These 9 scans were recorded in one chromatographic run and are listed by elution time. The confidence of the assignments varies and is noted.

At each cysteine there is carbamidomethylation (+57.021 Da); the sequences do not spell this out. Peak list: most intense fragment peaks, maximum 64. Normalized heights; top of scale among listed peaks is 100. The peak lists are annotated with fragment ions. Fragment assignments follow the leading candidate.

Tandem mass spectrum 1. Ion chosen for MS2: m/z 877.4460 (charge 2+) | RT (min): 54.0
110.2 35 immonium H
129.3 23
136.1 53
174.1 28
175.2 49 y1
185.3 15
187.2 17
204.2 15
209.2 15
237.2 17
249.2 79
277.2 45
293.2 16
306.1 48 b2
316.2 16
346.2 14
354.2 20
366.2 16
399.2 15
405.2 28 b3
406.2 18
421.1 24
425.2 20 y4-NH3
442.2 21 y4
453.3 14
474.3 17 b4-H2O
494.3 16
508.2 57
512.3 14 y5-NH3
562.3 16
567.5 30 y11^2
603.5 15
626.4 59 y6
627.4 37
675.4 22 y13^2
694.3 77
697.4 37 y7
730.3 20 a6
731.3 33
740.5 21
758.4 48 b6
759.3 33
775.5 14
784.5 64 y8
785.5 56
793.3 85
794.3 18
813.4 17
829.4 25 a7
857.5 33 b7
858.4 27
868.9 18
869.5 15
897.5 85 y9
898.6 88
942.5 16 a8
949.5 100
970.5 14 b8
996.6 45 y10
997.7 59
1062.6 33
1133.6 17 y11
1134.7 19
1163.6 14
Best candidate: SW[+31.9898]VSEHVLSAPSPAVR
Match confidence: strong, 90%
Lower-ranked matches: none

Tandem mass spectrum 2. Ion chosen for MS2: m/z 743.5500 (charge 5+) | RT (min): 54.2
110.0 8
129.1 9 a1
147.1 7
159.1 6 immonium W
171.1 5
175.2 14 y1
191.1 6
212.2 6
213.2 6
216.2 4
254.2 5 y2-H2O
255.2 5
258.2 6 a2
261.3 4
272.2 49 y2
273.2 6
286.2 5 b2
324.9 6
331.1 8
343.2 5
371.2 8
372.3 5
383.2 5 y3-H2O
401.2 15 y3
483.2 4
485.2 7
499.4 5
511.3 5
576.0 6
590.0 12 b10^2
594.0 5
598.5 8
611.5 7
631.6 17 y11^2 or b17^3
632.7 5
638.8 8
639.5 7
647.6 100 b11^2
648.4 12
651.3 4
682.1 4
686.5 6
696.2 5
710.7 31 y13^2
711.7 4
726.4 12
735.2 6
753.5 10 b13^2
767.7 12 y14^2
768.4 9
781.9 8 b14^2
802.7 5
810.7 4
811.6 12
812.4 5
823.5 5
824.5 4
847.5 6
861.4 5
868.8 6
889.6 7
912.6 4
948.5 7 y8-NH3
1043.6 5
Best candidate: REVRPPAGWEDPN[+0.9840]GTNNSDSNGTPQAPRPVDEPR
Match confidence: weak, 40%
Lower-ranked matches: REVRPPAGWEDPNGTNNSDSN[+0.9840]GTPQAPRPVDEPR (very weak, 10%)
Localization is not certain.

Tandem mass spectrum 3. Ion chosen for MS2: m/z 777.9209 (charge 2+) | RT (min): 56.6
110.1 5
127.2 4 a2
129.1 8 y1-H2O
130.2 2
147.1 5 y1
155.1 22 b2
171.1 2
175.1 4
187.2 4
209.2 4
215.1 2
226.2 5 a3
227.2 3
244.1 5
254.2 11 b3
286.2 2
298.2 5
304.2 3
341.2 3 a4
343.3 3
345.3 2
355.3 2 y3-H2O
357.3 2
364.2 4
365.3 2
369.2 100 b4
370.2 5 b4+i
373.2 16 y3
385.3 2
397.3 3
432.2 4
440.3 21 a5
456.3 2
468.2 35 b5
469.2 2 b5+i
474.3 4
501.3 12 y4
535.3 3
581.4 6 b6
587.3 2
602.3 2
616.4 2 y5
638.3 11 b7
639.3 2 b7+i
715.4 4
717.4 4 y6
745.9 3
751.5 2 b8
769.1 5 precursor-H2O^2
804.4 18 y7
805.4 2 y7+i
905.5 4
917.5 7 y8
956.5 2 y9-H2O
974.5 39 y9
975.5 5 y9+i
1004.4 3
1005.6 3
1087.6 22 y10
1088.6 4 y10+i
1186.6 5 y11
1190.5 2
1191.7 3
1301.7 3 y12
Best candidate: [+26.0157]-AGVDVLGISTDKPEK
Match confidence: strong, 85%
Lower-ranked matches: none

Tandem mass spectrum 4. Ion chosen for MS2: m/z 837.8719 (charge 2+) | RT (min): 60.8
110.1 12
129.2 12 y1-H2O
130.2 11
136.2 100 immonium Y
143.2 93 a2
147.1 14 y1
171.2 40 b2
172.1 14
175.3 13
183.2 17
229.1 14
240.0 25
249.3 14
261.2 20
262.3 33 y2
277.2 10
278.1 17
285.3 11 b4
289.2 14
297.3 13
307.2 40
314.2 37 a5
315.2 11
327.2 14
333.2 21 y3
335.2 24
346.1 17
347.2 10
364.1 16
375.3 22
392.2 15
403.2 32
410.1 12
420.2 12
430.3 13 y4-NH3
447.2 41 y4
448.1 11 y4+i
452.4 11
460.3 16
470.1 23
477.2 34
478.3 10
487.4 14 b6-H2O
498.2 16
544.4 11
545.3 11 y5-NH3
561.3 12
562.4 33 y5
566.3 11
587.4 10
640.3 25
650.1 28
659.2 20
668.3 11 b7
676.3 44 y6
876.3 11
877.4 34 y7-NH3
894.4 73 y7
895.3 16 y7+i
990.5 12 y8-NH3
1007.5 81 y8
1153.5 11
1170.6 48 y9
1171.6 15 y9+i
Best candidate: GLGGGYYLW[+31.9898]NDNADK
Match confidence: strong, 90%
Lower-ranked matches: none

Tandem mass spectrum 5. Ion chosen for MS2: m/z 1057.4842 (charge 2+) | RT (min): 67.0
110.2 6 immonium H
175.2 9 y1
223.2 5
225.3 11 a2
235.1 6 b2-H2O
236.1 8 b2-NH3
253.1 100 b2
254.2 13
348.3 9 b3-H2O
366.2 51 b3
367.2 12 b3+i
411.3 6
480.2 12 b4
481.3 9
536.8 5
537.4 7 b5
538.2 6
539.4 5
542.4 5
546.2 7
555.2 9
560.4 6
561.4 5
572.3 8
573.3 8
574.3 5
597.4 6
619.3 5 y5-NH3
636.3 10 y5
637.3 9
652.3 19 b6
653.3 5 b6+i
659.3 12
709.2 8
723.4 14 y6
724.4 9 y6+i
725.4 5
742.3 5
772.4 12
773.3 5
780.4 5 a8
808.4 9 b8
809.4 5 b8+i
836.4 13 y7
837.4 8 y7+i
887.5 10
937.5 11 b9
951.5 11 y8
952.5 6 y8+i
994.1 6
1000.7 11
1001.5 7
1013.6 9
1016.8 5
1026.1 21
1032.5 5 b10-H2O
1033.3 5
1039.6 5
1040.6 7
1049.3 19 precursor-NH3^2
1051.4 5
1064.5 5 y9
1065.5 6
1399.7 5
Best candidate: DHLNGN[+0.9840]GVEIIDISPM[+15.9949]GCR
Match confidence: moderate, 70%
Lower-ranked matches: DHLN[+0.9840]GNGVEIIDISPM[+15.9949]GCR (very weak, 25%)
Localization is not certain.

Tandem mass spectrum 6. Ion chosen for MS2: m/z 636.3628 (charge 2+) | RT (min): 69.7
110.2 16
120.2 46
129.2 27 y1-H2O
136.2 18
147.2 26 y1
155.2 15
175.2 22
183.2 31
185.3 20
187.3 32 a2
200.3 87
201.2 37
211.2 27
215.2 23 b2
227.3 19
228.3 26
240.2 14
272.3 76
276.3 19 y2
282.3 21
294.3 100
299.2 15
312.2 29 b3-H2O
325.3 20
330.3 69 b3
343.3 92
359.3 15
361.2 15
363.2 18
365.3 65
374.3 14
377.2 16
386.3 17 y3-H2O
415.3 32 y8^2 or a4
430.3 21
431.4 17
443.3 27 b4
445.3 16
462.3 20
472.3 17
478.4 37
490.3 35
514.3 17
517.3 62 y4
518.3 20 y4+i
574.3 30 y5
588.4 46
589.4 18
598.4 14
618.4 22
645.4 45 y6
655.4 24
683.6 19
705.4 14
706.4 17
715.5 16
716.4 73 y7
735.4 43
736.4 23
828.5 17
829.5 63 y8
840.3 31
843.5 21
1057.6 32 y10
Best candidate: LTDILAAGLQQ[+0.9840]K
Match confidence: strong, 95%
Lower-ranked matches: none

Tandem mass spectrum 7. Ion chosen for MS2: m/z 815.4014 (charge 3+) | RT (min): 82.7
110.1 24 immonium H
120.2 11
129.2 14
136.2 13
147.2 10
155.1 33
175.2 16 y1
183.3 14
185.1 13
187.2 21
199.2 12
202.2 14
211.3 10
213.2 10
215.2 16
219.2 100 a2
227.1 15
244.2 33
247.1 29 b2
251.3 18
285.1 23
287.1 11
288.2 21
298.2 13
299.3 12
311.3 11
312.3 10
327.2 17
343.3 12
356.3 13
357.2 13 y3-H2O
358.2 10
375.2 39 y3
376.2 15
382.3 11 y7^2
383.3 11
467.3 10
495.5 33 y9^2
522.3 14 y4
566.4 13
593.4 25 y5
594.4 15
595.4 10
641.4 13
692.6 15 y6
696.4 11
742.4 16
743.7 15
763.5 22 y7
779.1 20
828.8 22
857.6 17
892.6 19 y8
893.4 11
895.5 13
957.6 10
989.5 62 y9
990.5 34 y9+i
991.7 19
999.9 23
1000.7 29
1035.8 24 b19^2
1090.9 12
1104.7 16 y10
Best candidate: M[+15.9949]VQ[+0.9840]APIFHVNADDPEAVAFVTR
Match confidence: moderate, 65%
Lower-ranked matches: M[+15.9949]VQAPIFHVN[+0.9840]ADDPEAVAFVTR (very weak, 30%)
Localization is not certain.

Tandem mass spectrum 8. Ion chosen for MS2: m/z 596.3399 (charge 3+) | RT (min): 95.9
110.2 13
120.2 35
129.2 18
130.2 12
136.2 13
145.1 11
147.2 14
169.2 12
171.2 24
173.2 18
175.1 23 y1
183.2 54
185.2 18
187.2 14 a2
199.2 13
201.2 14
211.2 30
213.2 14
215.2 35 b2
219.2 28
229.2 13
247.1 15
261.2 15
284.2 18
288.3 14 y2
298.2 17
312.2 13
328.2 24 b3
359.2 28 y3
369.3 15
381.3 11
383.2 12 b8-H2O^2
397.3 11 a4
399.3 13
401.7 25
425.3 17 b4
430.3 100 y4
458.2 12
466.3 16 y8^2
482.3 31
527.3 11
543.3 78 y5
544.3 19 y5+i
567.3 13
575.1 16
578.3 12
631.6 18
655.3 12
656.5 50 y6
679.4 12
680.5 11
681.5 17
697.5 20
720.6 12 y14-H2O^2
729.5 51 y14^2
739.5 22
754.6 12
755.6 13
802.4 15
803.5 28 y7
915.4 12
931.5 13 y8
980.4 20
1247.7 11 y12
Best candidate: VDIPLSTGAQM[+15.9949]LIAAIR at M+2
Match confidence: very strong, 99%
Lower-ranked matches: none

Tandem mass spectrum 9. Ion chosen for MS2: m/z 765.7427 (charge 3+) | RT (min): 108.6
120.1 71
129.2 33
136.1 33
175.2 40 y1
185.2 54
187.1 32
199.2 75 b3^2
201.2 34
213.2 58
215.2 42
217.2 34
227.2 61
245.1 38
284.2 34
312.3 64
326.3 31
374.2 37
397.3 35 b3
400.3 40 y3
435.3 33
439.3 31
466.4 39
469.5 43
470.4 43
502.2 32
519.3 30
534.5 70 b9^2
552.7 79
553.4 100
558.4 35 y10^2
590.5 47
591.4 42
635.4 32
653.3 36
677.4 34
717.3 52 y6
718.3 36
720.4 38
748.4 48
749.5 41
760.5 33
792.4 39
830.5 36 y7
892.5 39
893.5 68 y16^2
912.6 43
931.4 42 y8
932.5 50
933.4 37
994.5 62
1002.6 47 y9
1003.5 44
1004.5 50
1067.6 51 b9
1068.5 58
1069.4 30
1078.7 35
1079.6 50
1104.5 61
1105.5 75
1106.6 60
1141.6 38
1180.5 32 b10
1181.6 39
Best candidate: [+26.0157]-VRDIEALDELLATLSDDKPR
Match confidence: moderate, 75%
Lower-ranked matches: none

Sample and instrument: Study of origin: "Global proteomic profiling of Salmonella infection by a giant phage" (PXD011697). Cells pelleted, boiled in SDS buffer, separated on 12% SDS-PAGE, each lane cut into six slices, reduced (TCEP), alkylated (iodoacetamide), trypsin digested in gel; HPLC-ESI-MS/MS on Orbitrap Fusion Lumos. The sample: organism: Salmonella enterica serovar Typhimurium; material: cells; medium: M9CA medium with glucose. Digested with trypsin. Source instrument: Orbitrap Fusion Lumos. The fragment scans are low resolution (about ±0.5 m/z).